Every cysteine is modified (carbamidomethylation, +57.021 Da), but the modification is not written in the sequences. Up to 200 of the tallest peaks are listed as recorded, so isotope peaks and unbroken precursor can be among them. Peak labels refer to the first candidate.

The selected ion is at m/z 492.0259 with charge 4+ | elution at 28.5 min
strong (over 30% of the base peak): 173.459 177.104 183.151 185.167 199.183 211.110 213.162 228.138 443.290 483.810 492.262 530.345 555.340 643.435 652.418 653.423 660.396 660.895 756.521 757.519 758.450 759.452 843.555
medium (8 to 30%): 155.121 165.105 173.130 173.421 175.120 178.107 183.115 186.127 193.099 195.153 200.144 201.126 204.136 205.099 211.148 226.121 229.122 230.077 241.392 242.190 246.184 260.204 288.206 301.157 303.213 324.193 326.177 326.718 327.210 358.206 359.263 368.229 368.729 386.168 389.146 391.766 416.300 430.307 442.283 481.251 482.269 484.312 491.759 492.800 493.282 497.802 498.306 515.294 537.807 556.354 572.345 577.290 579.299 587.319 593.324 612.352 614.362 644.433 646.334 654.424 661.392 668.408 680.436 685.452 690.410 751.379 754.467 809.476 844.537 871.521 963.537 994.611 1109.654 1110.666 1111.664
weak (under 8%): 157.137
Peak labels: 246.184 y2; 359.263 y3; 430.307 y4; 680.436 y6; 809.476 y7; 994.611 y9; 497.802 y9^2+; 1109.654 y10; 660.396 y12^2+; 213.162 b2; 646.334 b6; 195.153 b2-18; 185.167 a2; 242.190 a3; 498.306 y9^2+ M+1; 660.895 y12^2+ M+1; 661.392 y12^2+ M+2; 1110.666 y10 M+1; 1111.664 y10 M+2
Proposed peptides:
- IVGFDNPIDGKEHIALVK [90%]
Precursor mass error: +0.7 ppm
Intensity explained: 19%
Bonds covered: 9 of 17
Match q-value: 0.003
Stretches of unproven order: I1-V2, G3-N6, P7-I8, G10-K11, H13-I14, V17-K18

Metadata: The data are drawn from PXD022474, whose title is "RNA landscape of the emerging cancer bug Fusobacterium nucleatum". Species: Fusobacterium nucleatum subsp. nucleatum ATCC 23726. Conditions of this sample: strain: ATCC 23726. Proteins were subjected to digestion with trypsin. Tandem mass spectra were obtained on Orbitrap Fusion by means of HCD fragmentation.